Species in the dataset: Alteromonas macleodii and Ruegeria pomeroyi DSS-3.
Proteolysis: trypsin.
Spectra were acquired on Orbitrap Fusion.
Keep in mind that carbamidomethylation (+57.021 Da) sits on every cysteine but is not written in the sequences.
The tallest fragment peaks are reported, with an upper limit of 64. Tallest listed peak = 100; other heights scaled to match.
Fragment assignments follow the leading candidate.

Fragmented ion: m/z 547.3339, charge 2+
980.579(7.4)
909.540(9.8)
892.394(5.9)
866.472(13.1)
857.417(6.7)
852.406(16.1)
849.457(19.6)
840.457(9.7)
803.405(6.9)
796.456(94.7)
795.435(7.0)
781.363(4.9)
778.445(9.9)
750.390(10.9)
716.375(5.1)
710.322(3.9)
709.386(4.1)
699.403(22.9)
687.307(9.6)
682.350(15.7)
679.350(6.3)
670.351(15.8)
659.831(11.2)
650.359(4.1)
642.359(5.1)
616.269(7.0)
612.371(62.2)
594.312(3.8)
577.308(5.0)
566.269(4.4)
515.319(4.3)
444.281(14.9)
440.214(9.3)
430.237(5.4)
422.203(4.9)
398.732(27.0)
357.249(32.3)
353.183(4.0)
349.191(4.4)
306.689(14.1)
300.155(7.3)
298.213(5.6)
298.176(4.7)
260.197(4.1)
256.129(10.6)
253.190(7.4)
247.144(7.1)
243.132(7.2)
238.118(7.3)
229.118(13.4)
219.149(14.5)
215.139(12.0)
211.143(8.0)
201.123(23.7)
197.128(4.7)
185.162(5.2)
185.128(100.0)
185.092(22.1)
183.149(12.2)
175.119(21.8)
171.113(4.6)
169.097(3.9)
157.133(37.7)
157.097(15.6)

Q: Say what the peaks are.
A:
* 260.197 = y(2)
* 357.249 = y(3)
* 444.281 = y(4)
* 515.319 = y(5)
* 612.371 = y(6)
* 306.689 = y(6)^2+
* 699.403 = y(7)
* 796.456 = y(8)
* 398.732 = y(8)^2+
* 909.540 = y(9)
* 980.579 = y(10)
* 185.128 = b(2)
* 298.213 = b(3)
* 298.176 = y(6)-NH3^2+
* 778.445 = y(8)-H2O
* 157.133 = a(2)
* 157.097 = internal PS-CO
* 169.097 = internal PA
* 183.149 = internal LP-CO
* 185.092 = internal PS
* 211.143 = internal LP
* 238.118 = internal SPA-H2O
* 256.129 = internal SPA
* 353.183 = internal PSPA
* 440.214 = internal PSPAS

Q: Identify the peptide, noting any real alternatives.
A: IALPSPASPLK
Probability: 0.99
Alternatives: -

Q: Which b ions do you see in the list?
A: b2 and b3.

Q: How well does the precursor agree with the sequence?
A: From the calculated m/z, 547.3344, an error of -1.0 ppm follows.